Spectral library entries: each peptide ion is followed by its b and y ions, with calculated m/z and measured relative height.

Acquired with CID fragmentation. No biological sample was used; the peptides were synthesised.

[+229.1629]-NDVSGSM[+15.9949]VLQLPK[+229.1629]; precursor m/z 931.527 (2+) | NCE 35
376.276 143 = y1;
459.240 286 = b2;
473.328 1000 = y2;
558.308 143 = b3;
586.413 214 = y3;
645.341 71 = b4;
714.471 143 = y4;
789.394 71 = b6;
827.555 143 = y5;
1035.498 143 = b8;
1148.582 143 = b9;
1276.641 214 = b10;
1304.745 71 = y10;
1389.724 500 = b11;
1403.813 71 = y11

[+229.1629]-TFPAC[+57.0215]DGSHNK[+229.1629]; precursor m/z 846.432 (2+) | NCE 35
331.218 140 = b1;
376.276 90 = y1;
443.733 20 = y6^2+;
478.286 330 = b2;
490.319 170 = y2;
523.748 20 = y7^2+;
559.267 30 = y8^2+;
575.339 10 = b3;
607.793 90 = y9^2+;
627.378 110 = y3;
646.376 70 = b4;
658.798 20 = b10^2+;
681.327 160 = y10^2+;
714.410 40 = y4;
771.431 1000 = y5;
806.407 80 = b5;
886.458 80 = y6;
921.434 910 = b6;
978.455 40 = b7;
1046.489 80 = y7;
1065.487 60 = b8;
1117.526 60 = y8;
1202.546 100 = b9;
1214.578 630 = y9;
1316.589 80 = b10;
1361.647 120 = y10

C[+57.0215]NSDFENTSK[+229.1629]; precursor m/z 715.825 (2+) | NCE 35
275.081 91 = b2;
362.113 65 = b3;
376.276 390 = y1;
463.308 532 = y2;
477.140 208 = b4;
477.758 52 = y6^2+;
535.272 52 = y7^2+;
564.355 506 = y3;
578.788 130 = y8^2+;
624.208 260 = b5;
635.809 325 = y9^2+;
678.398 1000 = y4;
753.251 169 = b6;
807.441 636 = y5;
867.294 117 = b7;
954.509 351 = y6;
968.341 104 = b8;
1055.373 52 = b9;
1069.536 182 = y7;
1156.568 247 = y8;
1270.611 13 = y9

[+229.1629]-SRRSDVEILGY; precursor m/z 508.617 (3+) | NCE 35
182.081 200 = y1;
239.103 260 = y2;
315.206 70 = b3^2+;
352.187 60 = y3;
358.722 30 = b4^2+;
416.235 460 = b5^2+;
465.271 20 = y4;
465.770 80 = b6^2+;
473.303 20 = b2;
530.291 480 = b7^2+;
586.833 720 = b8^2+;
594.313 20 = y5;
604.325 40 = y10^2+;
629.404 330 = b3;
643.375 1000 = b9^2+;
671.886 920 = b10^2+;
693.382 30 = y6

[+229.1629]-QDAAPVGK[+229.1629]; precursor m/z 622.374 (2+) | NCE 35
358.229 180 = b1;
376.276 130 = y1;
433.297 360 = y2;
473.256 1000 = b2;
532.366 80 = y3;
544.293 550 = b3;
615.330 410 = b4;
629.418 780 = y4;
700.456 300 = y5;
712.383 40 = b5;
771.493 770 = y6;
811.451 110 = b6;
868.473 70 = b7;
886.520 300 = y7

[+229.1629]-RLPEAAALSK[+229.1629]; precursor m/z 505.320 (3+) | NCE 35
193.639 20 = b1^2+;
250.181 20 = b2^2+;
288.700 20 = y3^2+;
298.708 20 = b3^2+;
363.229 420 = b4^2+;
376.276 260 = y1;
386.271 60 = b1;
398.748 200 = b5^2+;
434.266 340 = b6^2+;
459.777 20 = y7^2+;
463.308 1000 = y2;
469.785 920 = b7^2+;
526.327 360 = b8^2+;
569.843 220 = b9^2+;
576.392 480 = y3;
647.429 220 = y4;
718.466 80 = y5;
725.451 340 = b4;
789.503 140 = y6;
796.488 40 = b5;
867.525 60 = b6;
938.562 100 = b7;
1015.599 20 = y8;
1051.646 20 = b8

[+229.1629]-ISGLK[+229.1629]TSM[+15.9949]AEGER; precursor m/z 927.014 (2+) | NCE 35
343.254 20 = b1;
361.183 50 = y3;
430.286 20 = b2;
561.263 10 = y5;
755.890 30 = y12^2+;
795.330 30 = y7;
839.958 30 = b12^2+;
896.378 1000 = y8;
957.650 20 = b5;
1492.844 30 = b10;
1510.773 20 = y12;
1678.909 20 = b12

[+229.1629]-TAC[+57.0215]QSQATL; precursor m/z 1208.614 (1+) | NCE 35
402.255 50 = b2;
562.286 120 = b3;
690.344 290 = b4;
777.376 240 = b5;
878.404 10 = y8;
905.435 790 = b6;
976.472 1000 = b7;
1077.520 880 = b8

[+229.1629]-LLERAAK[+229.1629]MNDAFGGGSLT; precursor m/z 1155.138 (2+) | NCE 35
343.254 20 = b1;
456.338 20 = b2;
585.381 40 = b3;
709.352 30 = y8;
741.482 20 = b4;
743.452 110 = b9^2+;
784.901 10 = y14^2+;
800.966 1000 = b10^2+;
812.519 20 = b5;
824.378 20 = y9;
836.484 100 = b11^2+;
862.951 80 = y15^2+;
883.556 50 = b6;
910.019 100 = b12^2+;
927.472 20 = y16^2+;
938.421 130 = y10;
967.040 100 = b14^2+;
984.015 30 = y17^2+;
995.551 110 = b15^2+;
1039.067 280 = b16^2+;
1069.462 60 = y11;
1095.609 240 = b17^2+;
1240.814 60 = b7;
1371.855 50 = b8;
1426.720 30 = y12;
1485.898 10 = b9;
1497.757 20 = y13;
1568.794 20 = y14;
1600.925 120 = b10;
1671.962 20 = b11;
1724.895 20 = y15;
1819.030 10 = b12

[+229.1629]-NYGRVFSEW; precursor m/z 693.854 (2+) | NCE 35
205.097 32 = y1;
334.140 32 = y2;
344.213 75 = b1;
360.703 86 = b4^2+;
410.237 32 = b5^2+;
412.208 11 = y6^2+;
421.172 11 = y3;
483.772 75 = b6^2+;
507.276 108 = b2;
527.288 140 = b7^2+;
564.298 54 = b3;
568.240 54 = y4;
591.809 1000 = b8^2+;
667.309 21 = y5;
720.399 11 = b4;
819.467 21 = b5;
823.410 11 = y6;
880.431 108 = y7;
966.536 43 = b6;
1043.495 161 = y8;
1053.568 32 = b7;
1182.610 54 = b8

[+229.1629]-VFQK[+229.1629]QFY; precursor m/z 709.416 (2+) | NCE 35
329.150 270 = y2;
476.307 130 = b2;
481.315 300 = b4^2+;
545.345 1000 = b5^2+;
604.366 610 = b3;
618.879 940 = b6^2+;
814.466 200 = y4;
942.525 160 = y5;
961.624 50 = b4;
1089.682 670 = b5